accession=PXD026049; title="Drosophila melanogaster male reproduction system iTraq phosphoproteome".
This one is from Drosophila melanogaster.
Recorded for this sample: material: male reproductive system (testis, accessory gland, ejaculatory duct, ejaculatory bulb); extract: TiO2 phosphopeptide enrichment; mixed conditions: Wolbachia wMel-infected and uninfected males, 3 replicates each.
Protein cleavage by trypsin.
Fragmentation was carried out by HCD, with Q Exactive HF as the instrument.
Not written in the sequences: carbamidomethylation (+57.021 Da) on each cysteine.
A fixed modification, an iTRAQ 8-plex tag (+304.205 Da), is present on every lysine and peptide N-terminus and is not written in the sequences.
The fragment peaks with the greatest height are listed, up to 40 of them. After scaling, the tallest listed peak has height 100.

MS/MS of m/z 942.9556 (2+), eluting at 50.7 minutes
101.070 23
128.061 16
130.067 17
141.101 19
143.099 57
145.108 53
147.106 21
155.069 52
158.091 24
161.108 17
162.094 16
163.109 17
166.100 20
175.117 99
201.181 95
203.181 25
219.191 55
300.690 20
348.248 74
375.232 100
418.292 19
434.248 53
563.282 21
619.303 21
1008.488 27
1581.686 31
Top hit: EEAQDFLEEDTVR
Est. probability: 90%
Close rivals: n/a
Calculated monoisotopic mass: 1883.9056 Da
Mass error: -4.7 ppm
Share of listed intensity explained: 35%
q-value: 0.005
Measured neutral mass: 1883.897 Da
Order not fixed by the main ion series: E2-D5, F6-E8, E9-D10, T11-V12
What each peak is: 175.117 (y1) | 375.232 (y3) | 619.303 (y5) | 1008.488 (y8) | 434.248 (b1) | 158.091 (y1-NH3) | 101.070 (Q immonium)